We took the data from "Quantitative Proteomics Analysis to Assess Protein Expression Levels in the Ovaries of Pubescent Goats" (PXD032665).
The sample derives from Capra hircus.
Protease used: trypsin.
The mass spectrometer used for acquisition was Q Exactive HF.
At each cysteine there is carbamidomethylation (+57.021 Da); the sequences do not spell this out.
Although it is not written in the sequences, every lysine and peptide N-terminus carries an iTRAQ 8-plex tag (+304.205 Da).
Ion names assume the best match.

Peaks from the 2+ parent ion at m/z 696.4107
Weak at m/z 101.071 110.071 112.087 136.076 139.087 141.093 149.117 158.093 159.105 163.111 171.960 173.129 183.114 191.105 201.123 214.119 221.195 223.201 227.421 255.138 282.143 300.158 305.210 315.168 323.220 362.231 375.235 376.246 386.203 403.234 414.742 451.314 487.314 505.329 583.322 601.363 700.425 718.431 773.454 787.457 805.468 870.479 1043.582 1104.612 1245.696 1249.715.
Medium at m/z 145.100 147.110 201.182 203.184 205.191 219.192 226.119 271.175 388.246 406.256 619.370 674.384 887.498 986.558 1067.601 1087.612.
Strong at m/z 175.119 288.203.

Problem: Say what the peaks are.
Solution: y(1) +R (175.12), y(2) +L (288.20), y(3) +D (403.23), y(6) +SLA (674.38), y(7) +V (773.45), y(8) +N (887.50), y(9) +V (986.56), b(1) +T (406.26), b(2) +V (505.33), b(3) +N (619.37), b(4) +V (718.43), b(5) +S (805.47), b(8) +LAD (1104.61), y(1)-NH3 (158.09), y(2)-NH3 (271.18), y(3)-NH3 (386.20), y(8)-NH3 (870.48), b(2)-H2O (487.31), b(3)-H2O (601.36), b(4)-H2O (700.43), b(5)-H2O (787.46), b(8)-NH3 (1087.61), int SL-CO (173.13), int SL-H2O (183.11), int SL (201.12), int VN (214.12), int LAD (300.16), R-NH3 immonium (112.09), cleaved tag (305.21)

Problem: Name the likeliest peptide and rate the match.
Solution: TVNVSLADLR, secure, 99%

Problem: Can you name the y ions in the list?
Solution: y1, y2, y3, y6, y7, y8 and y9.